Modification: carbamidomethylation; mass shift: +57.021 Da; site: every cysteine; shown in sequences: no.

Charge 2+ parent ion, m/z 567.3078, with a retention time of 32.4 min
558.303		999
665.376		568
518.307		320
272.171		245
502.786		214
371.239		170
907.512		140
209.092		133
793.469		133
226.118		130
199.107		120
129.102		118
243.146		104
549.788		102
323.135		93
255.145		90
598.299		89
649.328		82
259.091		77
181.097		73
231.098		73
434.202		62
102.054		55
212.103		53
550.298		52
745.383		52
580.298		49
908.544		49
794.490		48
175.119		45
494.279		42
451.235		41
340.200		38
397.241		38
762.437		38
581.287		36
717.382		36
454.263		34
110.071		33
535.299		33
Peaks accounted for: 175.119 [y_1] | 272.171 [y_2] | 371.239 [y_3] | 518.307 [y_4] | 665.376 [y_5] | 793.469 [y_6] | 397.241 [y_6^2] | 907.512 [y_7] | 454.263 [y_7^2] | 502.786 [y_8^2] | 255.145 [y_2-NH3] | 209.092 [b_2-H2O] | 323.135 [b_3-H2O] | 226.118 [b_4-H2O^2] | 598.299 [b_5-H2O] | 102.054 [a_1] | 199.107 [a_2] | 558.303 [precursor-H2O^2] | 212.103 [int. PN] | 243.146 [int. NK] | 340.200 [int. PNK]
ID: EPNKFFVPR
Match confidence: 99%
Theoretical neutral mass: 1132.6029 Da; Precursor error: -1.7 ppm; Explained intensity: 78%; Bond coverage: 8 of 8; Order not shown by the fragments: none

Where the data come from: The sample was obtained from Homo sapiens. Proteins were subjected to digestion with trypsin. Fragmentation used: HCD.